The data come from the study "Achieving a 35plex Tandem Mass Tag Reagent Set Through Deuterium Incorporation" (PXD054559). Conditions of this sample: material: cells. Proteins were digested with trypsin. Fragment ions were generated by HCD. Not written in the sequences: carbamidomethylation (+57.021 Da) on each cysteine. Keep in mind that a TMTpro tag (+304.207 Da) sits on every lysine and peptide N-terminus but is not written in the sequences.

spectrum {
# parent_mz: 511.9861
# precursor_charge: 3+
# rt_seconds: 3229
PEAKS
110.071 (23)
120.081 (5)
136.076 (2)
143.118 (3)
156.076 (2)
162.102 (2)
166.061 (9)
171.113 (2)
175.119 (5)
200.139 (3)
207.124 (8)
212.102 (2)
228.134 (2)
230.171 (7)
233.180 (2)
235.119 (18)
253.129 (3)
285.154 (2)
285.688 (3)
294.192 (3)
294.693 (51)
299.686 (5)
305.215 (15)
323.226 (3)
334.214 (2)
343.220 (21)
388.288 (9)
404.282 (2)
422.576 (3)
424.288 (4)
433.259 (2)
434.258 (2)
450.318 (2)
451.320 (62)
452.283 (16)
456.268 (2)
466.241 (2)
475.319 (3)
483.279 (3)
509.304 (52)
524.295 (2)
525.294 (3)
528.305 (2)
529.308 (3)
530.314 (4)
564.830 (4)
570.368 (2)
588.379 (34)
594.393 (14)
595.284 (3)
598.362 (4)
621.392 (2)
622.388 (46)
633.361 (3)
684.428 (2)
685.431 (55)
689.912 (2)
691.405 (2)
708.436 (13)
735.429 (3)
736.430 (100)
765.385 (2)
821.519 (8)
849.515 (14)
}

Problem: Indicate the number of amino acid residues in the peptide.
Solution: Number of residues: 8.

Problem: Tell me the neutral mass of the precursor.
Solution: Result 1532.936 Da; calc: (m/z − 1.00728) × 3.

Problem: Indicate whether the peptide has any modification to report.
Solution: No.

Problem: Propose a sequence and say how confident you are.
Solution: FGINIPHK
P(correct): 99%
Alternatives: nothing close

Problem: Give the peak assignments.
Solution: {"y1": 451.320, "y2": 588.379, "y2²⁺": 294.693, "y3": 685.431, "y3²⁺": 343.220, "b1": 452.283, "b2": 509.304, "b3": 622.388, "b4": 736.430, "b5": 849.515, "y2-H2O": 570.368, "a1": 424.288, "a3": 594.393, "a4": 708.436, "a5": 821.519, "int(GI-CO)": 143.118, "int(GI)": 171.113, "int(IN-CO)": 200.139, "int(PH-CO)": 207.124, "int(IN)": 228.134, "int(PH)": 235.119, "int(GIN)": 285.154, "imm(H)": 110.071, "imm(F)": 120.081, "cleaved tag": 305.215}

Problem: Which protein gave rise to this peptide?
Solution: Protein kinase C eta type (PRKCH, P24723), residues 240 to 247.